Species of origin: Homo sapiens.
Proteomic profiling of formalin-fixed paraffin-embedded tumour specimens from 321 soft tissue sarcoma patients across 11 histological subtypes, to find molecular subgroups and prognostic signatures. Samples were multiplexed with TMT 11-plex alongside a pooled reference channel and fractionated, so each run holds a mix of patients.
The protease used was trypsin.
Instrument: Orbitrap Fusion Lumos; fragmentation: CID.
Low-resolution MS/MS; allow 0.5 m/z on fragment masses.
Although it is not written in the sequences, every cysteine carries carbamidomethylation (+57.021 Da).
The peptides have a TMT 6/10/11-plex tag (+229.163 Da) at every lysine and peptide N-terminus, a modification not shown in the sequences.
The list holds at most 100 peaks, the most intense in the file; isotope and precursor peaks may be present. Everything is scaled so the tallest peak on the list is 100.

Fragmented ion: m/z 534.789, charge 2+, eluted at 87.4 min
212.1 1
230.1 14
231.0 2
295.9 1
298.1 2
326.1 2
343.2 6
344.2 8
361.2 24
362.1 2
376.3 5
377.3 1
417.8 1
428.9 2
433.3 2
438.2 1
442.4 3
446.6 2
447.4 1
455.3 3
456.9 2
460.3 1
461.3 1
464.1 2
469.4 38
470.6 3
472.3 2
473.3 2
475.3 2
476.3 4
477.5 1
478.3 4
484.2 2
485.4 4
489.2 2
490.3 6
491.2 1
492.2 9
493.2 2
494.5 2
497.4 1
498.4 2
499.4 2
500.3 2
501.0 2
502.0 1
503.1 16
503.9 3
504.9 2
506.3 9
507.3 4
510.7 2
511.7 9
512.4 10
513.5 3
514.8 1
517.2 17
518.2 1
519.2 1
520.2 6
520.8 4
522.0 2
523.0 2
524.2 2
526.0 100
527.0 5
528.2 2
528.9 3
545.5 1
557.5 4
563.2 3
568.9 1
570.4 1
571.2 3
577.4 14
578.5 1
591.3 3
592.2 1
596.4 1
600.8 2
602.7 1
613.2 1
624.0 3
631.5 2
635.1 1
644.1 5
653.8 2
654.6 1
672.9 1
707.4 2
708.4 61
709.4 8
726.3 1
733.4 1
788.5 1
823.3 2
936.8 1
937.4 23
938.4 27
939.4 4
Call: LYAMNN(deam)I
Confidence in the match: 90%
Could also be: LYAMN(deam)NI, 10%
The fragments leave the site open.
PTMs: deamidation on N6 | Elemental formula: C45[13C]4H78N9[15N]O14S | Share of listed intensity explained: 49% | Cleavages seen: 4 of 6 | Residues the ladder does not order: L1-Y2, N5-N6
Matched peaks (best match): {"230.1": "y2-NH3", "344.2": "y3-NH3", "361.2": "y3", "362.1": "y3+i", "478.3": "a2", "492.2": "y4", "493.2": "y4+i", "506.3": "b2", "507.3": "b2+i", "526.0": "parent-H2O^2", "563.2": "y5", "577.4": "b3", "578.5": "b3+i", "708.4": "b4", "937.4": "b6"}